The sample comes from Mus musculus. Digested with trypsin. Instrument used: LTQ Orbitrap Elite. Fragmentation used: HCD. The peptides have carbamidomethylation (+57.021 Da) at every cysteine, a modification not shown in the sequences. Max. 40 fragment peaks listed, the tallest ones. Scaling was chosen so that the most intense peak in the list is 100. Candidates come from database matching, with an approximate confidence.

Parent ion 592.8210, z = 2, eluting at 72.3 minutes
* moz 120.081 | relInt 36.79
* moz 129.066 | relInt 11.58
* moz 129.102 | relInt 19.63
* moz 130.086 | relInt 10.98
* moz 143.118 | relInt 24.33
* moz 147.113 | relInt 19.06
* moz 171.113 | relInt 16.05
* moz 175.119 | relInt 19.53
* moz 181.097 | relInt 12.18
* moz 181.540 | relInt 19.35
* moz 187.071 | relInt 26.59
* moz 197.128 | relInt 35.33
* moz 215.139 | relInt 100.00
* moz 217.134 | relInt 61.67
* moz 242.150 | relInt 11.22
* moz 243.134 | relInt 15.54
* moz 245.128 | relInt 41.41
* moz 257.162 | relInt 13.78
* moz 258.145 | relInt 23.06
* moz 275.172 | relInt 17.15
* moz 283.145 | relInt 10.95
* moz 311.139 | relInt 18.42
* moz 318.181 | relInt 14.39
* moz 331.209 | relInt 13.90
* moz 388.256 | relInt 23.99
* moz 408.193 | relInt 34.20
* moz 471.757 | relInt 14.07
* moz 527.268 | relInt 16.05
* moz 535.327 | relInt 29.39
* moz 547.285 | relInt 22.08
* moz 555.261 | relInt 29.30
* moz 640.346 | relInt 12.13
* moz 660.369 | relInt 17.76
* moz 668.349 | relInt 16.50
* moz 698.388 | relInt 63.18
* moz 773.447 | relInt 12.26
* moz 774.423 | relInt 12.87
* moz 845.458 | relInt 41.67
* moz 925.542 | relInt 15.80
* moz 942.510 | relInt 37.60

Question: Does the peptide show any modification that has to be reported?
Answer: No, none to report.

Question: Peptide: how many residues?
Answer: Length: 9 residues.

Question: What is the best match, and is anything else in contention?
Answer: ELPFYFLQK
Posterior probability: 0.99
Runners-up: none close

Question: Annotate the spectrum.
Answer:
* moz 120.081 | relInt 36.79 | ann immonium F
* moz 129.066 | relInt 11.58 | ann none
* moz 129.102 | relInt 19.63 | ann y1-H2O
* moz 130.086 | relInt 10.98 | ann y1-NH3
* moz 143.118 | relInt 24.33 | ann none
* moz 147.113 | relInt 19.06 | ann y1
* moz 171.113 | relInt 16.05 | ann none
* moz 175.119 | relInt 19.53 | ann none
* moz 181.097 | relInt 12.18 | ann none
* moz 181.540 | relInt 19.35 | ann none
* moz 187.071 | relInt 26.59 | ann none
* moz 197.128 | relInt 35.33 | ann none
* moz 215.139 | relInt 100.00 | ann a2
* moz 217.134 | relInt 61.67 | ann int(PF-CO)
* moz 242.150 | relInt 11.22 | ann int(LQ)
* moz 243.134 | relInt 15.54 | ann b2
* moz 245.128 | relInt 41.41 | ann int(PF)
* moz 257.162 | relInt 13.78 | ann y2-H2O
* moz 258.145 | relInt 23.06 | ann y2-NH3
* moz 275.172 | relInt 17.15 | ann y2
* moz 283.145 | relInt 10.95 | ann int(FY-CO)
* moz 311.139 | relInt 18.42 | ann int(FY)
* moz 318.181 | relInt 14.39 | ann none
* moz 331.209 | relInt 13.90 | ann none
* moz 388.256 | relInt 23.99 | ann y3
* moz 408.193 | relInt 34.20 | ann int(PFY)
* moz 471.757 | relInt 14.07 | ann y7++
* moz 527.268 | relInt 16.05 | ann none
* moz 535.327 | relInt 29.39 | ann y4
* moz 547.285 | relInt 22.08 | ann none
* moz 555.261 | relInt 29.30 | ann int(PFYF)
* moz 640.346 | relInt 12.13 | ann none
* moz 660.369 | relInt 17.76 | ann none
* moz 668.349 | relInt 16.50 | ann int(PFYFL)
* moz 698.388 | relInt 63.18 | ann y5
* moz 773.447 | relInt 12.26 | ann none
* moz 774.423 | relInt 12.87 | ann none
* moz 845.458 | relInt 41.67 | ann y6
* moz 925.542 | relInt 15.80 | ann none
* moz 942.510 | relInt 37.60 | ann y7